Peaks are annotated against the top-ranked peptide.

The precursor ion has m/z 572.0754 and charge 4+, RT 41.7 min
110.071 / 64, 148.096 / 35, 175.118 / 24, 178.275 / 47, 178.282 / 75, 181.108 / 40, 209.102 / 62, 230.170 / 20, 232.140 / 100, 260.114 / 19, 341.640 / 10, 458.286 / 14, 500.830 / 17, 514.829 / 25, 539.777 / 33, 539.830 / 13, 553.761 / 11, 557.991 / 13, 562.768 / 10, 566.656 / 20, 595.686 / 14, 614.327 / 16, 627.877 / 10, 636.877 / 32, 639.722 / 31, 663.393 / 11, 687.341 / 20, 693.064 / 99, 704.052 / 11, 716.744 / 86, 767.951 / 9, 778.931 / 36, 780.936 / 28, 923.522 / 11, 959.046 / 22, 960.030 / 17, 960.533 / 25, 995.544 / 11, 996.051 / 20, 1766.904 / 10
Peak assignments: y1 = 175.118, y2 = 232.140, y6 = 614.327, y10++ = 636.877, y14+++ = 639.722, y15+++ = 693.064, y16+++ = 716.744, b2 = 209.102, b11+++ = 557.991, b12+++ = 595.686, y10-H2O++ = 627.877, a2 = 181.108, imm. H = 110.071, intact tag = 230.170
Possible peptides: {"HAC[Carbamidomethyl]SK[TMT6plex]TVTK[TMT6plex]TVIGPDGR": "very high"}
Formula: C92[13C]8H171N27[15N]2O29S
Error: -0.1 ppm
Bond coverage: 8 of 16
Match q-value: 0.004
Observed mass: 2284.272 Da
Residues the ladder does not order: S4-V7, T8-V11, G13-D15

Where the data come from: Organisms in this study: Canis lupus familiaris and Angiostrongylus vasorum. Recorded for this sample: material: serum; health: healthy; tmt channels: Angiostrongylus vasorum ESP-treated and PBS control, 5 dogs each; extract: post-polymer N-terminal peptides (TAILS). Digestion protease: trypsin. Instrument: Orbitrap Fusion Lumos, HCD.